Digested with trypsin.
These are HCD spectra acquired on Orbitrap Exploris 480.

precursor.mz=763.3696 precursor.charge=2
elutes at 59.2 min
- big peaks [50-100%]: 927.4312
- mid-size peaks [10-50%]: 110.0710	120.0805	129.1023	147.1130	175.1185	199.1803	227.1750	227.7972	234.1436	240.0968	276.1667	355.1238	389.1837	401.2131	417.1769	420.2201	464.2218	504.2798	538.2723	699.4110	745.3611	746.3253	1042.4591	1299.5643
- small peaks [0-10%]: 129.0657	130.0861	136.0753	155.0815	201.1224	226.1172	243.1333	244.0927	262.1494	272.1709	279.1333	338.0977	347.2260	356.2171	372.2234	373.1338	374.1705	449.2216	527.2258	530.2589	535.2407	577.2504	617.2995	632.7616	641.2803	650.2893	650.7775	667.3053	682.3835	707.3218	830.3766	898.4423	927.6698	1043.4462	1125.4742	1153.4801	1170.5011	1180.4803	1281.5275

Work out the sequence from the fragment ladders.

Neutral mass 1524.725 Da (precursor m/z 763.3696, 2+).

y ladder (C-terminus first), start = water + proton (19.018):
y1 175.1185: +156.1007 = R
y3 401.2131: +226.0946 = perhaps E + P (order unknown)
y4 538.2723: +137.0592 = H
y6 830.3766: +292.1043 = perhaps E + Y (order unknown)
y7 927.4312: +97.0546 = P
y8 1042.4591: +115.0279 = D
y10 1299.5643: +257.1052 = perhaps A + W, or E + Q (order unknown)
Delta (MH+ - last y): 226.17 = tentatively L/I + L/I

The b ions, taken from the N-terminus, build up from a proton (1.007):
b2 227.1750: +226.1677 = tentatively L/I + L/I
b3 356.2171: +129.0421 = E

Given the precursor mass, the b ion at 356.2171 and the y ion at 1042.4591 break bonds that are 128.06 apart: Q

These steps get as far as [226.1677 Da]EQDP[292.1043 Da]H[226.0946 Da]R, leaving the gaps open.

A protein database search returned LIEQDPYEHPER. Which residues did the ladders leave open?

LI accounts for the 226.1677 gap (calc. 226.168).
YE accounts for the 292.1043 gap (calc. 292.106).
PE accounts for the 226.0946 gap (calc. 226.095).
The whole peptide comes to 1524.721 Da, against 1524.725 measured.

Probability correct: 99%
Assigned peaks: immonium H at 110.07 | immonium Y at 136.08 | y1 at 175.12 | a2 at 199.18 | b2 at 227.18 | int(IE) at 243.13 | int(QD) at 244.09 | int(EQD-H2O) at 355.12 | b3 at 356.22 | int(EQD) at 373.13 | y3 at 401.21 | y7^2 at 464.22 | int(PYEH) at 527.23 | y4 at 538.27 | y9-NH3^2 at 577.25 | y10-H2O^2 at 641.28 | y6 at 830.38 | y7 at 927.43 | y8 at 1042.46 | y9-NH3 at 1153.48 | y10 at 1299.56